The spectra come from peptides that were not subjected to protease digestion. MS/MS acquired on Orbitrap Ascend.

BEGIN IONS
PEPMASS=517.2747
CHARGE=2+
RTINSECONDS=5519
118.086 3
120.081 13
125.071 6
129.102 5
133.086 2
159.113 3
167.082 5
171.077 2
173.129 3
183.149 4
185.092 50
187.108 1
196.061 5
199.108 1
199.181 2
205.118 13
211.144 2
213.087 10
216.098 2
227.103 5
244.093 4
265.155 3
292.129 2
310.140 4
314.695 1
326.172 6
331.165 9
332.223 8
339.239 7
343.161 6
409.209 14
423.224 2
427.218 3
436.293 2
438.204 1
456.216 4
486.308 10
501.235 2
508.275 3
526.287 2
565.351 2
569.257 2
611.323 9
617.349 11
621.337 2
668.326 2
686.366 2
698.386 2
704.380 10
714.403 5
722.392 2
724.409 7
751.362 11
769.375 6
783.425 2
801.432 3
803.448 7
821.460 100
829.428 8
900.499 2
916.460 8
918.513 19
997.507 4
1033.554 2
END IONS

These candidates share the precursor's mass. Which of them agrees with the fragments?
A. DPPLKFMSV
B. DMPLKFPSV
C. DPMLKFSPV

It is A, DPPLKFMSV.

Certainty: high
Peak assignments:
118.086 → y1
120.081 → imm F
183.149 → int. PL-CO
185.092 → a2
187.108 → y2-H2O
205.118 → y2
211.144 → int. PL
213.087 → b2
292.129 → b3-H2O
310.140 → b3
339.239 → int. PLK
423.224 → b4
436.293 → int. PPLK
486.308 → int. PLKF
611.323 → y5
617.349 → int. PLKFM
698.386 → b6
704.380 → int. PLKFMS
714.403 → int. PPLKFM
724.409 → y6
801.432 → a7
803.448 → y7-H2O
821.460 → y7
829.428 → b7
900.499 → y8-H2O
916.460 → b8
918.513 → y8